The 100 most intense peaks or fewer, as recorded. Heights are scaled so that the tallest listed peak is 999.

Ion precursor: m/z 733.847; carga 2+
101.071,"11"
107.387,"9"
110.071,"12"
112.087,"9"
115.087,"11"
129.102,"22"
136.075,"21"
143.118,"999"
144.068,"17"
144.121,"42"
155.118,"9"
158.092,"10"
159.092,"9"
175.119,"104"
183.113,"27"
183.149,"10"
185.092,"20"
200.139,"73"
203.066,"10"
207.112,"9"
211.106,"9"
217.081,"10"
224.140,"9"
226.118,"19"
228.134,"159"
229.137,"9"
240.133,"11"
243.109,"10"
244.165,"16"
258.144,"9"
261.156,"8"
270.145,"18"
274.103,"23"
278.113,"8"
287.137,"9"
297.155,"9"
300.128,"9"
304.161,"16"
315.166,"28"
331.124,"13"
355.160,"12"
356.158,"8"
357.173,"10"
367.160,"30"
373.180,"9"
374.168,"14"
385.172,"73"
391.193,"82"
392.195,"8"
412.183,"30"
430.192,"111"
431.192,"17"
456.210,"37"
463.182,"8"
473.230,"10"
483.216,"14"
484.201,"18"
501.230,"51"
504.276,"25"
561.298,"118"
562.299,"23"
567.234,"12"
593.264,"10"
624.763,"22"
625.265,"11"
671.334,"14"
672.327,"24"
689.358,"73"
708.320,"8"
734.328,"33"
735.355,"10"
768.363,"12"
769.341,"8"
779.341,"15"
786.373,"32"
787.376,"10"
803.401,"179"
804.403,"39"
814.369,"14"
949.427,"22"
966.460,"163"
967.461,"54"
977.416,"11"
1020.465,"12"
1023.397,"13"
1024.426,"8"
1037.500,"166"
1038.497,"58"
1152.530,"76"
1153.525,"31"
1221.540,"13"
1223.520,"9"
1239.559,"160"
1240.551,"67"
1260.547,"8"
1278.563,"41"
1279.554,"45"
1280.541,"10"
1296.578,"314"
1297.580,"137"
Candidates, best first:
1) (cam)-IGSDAYNQGLSER: 0.55
2) anything else: 0.45
Measured neutral mass: 1465.679 Da
Peak labels: immonium Q 101.071, immonium R-NH3 112.087, immonium Y 136.075, a1 143.118, a1 iso1 144.121, y1-NH3 158.092, y1 175.119, a2 200.139, int(SD) 203.066, int(SE) 217.081, b2 228.134, b2 iso1 229.137, int(GLS-H2O) 240.133, int(NQ) 243.109, int(GLS) 258.144, int(SDA) 274.103, int(YN) 278.113, y2-NH3 287.137, b3-H2O 297.155, int(NQG) 300.128, y2 304.161, b3 315.166, int(GSDA) 331.124, y3-H2O 373.180, y3-NH3 374.168, y3 391.193, y3 iso1 392.195, b4-H2O 412.183, b4 430.192, b4 iso1 431.192, b5-H2O 483.216, b5 501.230, y4 504.276, y5 561.298, y5 iso1 562.299, y6-NH3 672.327, y6 689.358, y7-NH3 786.373, y7-NH3 iso1 787.376, y7 803.401, y7 iso1 804.403, y8-NH3 949.427, y8 966.460, y8 iso1 967.461, y9-NH3 1020.465, y9 1037.500, y9 iso1 1038.497, y10 1152.530, y10 iso1 1153.525, y11-H2O 1221.540, y11 1239.559, y12-H2O 1278.563, y12-NH3 1279.554, y12 1296.578, y12 iso1 1297.580

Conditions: This sample is of Escherichia coli origin. The enzyme used for digestion was trypsin. Instrument = Q Exactive; fragmentation = HCD.